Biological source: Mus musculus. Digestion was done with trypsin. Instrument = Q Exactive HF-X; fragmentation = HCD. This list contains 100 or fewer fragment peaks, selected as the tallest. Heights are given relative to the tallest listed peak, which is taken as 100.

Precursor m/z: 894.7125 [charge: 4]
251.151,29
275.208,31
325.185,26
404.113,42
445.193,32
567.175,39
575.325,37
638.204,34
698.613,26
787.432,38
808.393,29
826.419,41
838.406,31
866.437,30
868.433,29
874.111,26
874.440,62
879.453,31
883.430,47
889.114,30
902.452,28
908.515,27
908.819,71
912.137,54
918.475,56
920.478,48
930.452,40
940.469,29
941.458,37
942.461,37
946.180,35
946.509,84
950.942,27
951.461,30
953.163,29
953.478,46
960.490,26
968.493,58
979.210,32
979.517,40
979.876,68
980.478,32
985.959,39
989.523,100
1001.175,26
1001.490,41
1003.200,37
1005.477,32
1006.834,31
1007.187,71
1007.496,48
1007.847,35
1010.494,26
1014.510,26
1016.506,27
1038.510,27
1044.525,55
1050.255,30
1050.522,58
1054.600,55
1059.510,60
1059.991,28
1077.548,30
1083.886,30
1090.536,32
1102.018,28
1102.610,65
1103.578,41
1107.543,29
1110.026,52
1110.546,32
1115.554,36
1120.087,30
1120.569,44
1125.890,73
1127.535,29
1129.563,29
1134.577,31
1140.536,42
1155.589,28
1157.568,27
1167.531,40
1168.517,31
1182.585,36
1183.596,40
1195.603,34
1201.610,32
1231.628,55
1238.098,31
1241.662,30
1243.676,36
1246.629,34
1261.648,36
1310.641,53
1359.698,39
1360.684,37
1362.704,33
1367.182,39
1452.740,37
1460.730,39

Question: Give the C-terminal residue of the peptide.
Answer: Lysine (K)

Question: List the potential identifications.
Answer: TVEDLDGLIQQIYRDQDLTQEIAMEHFVKK [fairly high, 90%]

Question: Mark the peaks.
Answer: 989.523 is y8; 1125.890 is y28^3; 1102.610 is y9; 874.440 is y21^3 isotope; 968.493 is y24^3; 918.475 is y7; 1044.525 is y17^2; 1231.628 is y10; 1310.641 is y21^2; 1359.698 is y11; 1460.730 is y12; 1367.182 is y22^2; 787.432 is y6; 1182.585 is y19^2; 1195.603 is b11-NH3; 1246.629 is y20^2; 445.193 is b4; 1238.098 is y20-NH3^2; 275.208 is y2; 1006.834 is y25^3; 874.111 is y21^3

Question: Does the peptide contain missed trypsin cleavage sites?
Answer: 2 altogether: after R14 and K29.